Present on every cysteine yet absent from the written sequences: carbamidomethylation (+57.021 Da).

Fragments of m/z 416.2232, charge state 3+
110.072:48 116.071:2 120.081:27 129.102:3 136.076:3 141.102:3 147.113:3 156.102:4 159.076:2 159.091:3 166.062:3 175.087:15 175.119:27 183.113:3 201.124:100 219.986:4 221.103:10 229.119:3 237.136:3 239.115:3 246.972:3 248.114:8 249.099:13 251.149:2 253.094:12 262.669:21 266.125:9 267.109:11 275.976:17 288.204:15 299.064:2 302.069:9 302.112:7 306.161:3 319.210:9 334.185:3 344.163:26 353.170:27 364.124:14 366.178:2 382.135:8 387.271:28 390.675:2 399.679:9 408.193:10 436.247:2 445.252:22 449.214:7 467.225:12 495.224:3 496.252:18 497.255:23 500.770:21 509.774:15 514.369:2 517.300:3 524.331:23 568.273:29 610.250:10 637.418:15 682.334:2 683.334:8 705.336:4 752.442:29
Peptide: DIEHDIHVIR [near certain]
Formula: C54H87N17O17 | Error: +0.9 ppm | Bonds covered: 8 of 9 | Observed mass: 1245.648 Da | Residues the ladder does not order: D1-I2
Fragment assignments: 175.119 = y1; 288.204 = y2; 387.271 = y3; 524.331 = y4; 262.669 = y4 2+; 637.418 = y5; 319.210 = y5 2+; 752.442 = y6; 445.252 = y7 2+; 509.774 = y8 2+; 229.119 = b2; 495.224 = b4; 248.114 = b4 2+; 610.250 = b5; 436.247 = y7-H2O 2+; 500.770 = y8-H2O 2+; 353.170 = b6-H2O 2+; 201.124 = a2; 467.225 = a4; 237.136 = int. HV; 239.115 = int. EH-CO; 249.099 = int. EH-H2O; 251.149 = int. IH; 253.094 = int. HD; 267.109 = int. EH; 364.124 = int. EHD-H2O; 366.178 = int. HDI; 382.135 = int. EHD; 110.072 = immonium H

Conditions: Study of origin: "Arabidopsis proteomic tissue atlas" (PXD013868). The sample is from Arabidopsis thaliana. Sample details: strain: Columbia-0; genotype: wild type. The digest was prepared with trypsin. The instrument in this experiment was Q Exactive HF; ions were fragmented by HCD.